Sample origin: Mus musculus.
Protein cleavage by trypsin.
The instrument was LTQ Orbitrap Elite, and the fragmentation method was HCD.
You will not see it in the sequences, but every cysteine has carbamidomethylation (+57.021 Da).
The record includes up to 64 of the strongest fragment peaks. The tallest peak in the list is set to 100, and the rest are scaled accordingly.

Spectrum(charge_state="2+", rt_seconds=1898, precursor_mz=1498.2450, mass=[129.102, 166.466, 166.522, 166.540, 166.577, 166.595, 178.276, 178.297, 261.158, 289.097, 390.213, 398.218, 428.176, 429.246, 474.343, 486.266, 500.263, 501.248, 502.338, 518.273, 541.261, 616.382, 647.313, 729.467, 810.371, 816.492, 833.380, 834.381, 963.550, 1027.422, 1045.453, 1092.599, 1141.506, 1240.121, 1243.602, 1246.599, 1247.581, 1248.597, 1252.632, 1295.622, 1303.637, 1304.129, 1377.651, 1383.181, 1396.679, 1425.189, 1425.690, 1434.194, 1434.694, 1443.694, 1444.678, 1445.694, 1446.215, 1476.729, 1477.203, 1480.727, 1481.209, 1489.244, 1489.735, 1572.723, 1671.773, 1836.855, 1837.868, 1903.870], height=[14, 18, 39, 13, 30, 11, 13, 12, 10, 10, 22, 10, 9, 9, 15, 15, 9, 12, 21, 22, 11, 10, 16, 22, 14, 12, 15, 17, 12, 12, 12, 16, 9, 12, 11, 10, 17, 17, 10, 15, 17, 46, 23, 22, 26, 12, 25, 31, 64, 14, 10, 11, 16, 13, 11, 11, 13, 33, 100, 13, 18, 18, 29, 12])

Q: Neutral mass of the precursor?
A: 2994.475 Da = 2 × (m/z − 1.00728).

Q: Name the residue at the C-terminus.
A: Lysine, written K.

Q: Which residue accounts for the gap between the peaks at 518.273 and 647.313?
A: Gap: 129.040 | Match: glutamate (E) | Residue mass: 129.043

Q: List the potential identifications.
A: KLFIGGLSFETTEESLRNYYEQWGK - 0.99

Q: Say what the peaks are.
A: 1489.735 -> precursor-NH3(2+), 1434.694 -> y24(2+)+i, 1304.129 -> y22(2+), 1489.244 -> precursor-H2O(2+), 1434.194 -> y24(2+), 1396.679 -> b23(2+), 1425.690 -> y11-H2O, 1377.651 -> y23(2+), 729.467 -> b7, 518.273 -> y4, 390.213 -> y3, 502.338 -> b4, 1247.581 -> y21(2+), 1303.637 -> b22(2+), 1092.599 -> b10, 647.313 -> y5, 1295.622 -> y22-NH3(2+), 486.266 -> internal ESLR, 474.343 -> a4, 1443.694 -> y11, 129.102 -> y1-H2O, 810.371 -> y6, 1572.723 -> y12, 1903.870 -> y15, 816.492 -> b8, 501.248 -> y4-NH3, 963.550 -> b9, 1425.189 -> b24(2+), 1243.602 -> y9, 616.382 -> b6, 261.158 -> internal LF, 500.263 -> y4-H2O